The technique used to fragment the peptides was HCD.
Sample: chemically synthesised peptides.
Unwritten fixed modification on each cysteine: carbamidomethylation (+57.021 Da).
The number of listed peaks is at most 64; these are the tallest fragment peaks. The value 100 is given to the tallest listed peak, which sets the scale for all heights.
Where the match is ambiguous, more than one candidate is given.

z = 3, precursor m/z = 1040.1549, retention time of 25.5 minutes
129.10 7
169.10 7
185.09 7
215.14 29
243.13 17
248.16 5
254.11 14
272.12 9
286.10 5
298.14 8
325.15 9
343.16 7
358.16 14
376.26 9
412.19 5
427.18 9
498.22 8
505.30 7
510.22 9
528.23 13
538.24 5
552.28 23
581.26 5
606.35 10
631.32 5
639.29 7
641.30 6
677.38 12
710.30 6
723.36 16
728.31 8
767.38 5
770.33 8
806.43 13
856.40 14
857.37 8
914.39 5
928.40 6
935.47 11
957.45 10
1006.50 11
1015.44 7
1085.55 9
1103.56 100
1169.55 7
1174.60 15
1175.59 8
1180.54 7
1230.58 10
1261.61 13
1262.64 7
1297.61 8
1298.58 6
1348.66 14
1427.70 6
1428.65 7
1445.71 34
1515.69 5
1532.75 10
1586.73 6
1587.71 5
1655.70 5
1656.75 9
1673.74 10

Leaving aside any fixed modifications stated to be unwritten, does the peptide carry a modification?
No.

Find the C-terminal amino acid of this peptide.
It is lysine (K).

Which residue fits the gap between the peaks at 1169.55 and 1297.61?
The match is glutamine (Q): gap 128.06, residue mass 128.06.

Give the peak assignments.
248.16 = y(2) +TK, 376.26 = y(3) +K, 505.30 = y(4) +E, 606.35 = y(5) +T, 677.38 = y(6) +A, 806.43 = y(7) +E, 935.47 = y(8) +E, 1006.50 = y(9) +A, 1103.56 = y(10) +P, 552.28 = y(10)²⁺, 1174.60 = y(11) +A, 631.32 = y(12)²⁺ +S, 1348.66 = y(13) +S, 1445.71 = y(14) +P, 723.36 = y(14)²⁺, 1532.75 = y(15) +S, 1230.58 = y(24)²⁺, 243.13 = b(2) +LE, 358.16 = b(3) +D, 1169.55 = b(11), 1297.61 = b(12) +Q, 1428.65 = b(13) +M, 1515.69 = b(14) +S, 1586.73 = b(15) +A, 1673.74 = b(16) +S, 129.10 = y(1)-H2O, 1085.55 = y(10)-H2O, 1427.70 = y(14)-H2O, 427.18 = b(4)-H2O, 528.23 = b(5)-H2O, 641.30 = b(6)-H2O, 1298.58 = b(26)-H2O²⁺, 215.14 = a(2), 169.10 = AP internal, 185.09 = SP internal, 254.11 = SPS-H2O internal, 272.12 = SPS internal, 298.14 = PAE internal, 343.16 = SASP internal, 498.22 = PAEEA internal

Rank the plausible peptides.
LEDSTITGSHQQMSASPSSAPAEEATEKTK (prob. 99%)

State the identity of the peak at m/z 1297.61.
Ion b(12) is the peak at m/z 1297.61: the first 12 residues (LEDSTITGSHQQ), charge 1+.

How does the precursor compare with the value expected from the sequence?
The theoretical value, m/z 1040.1542, yields a relative error of +0.7 ppm.

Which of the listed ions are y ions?
y2, y3, y4, y5, y6, y7, y8, y9, y10, y11, y12, y13, y14, y15 and y24.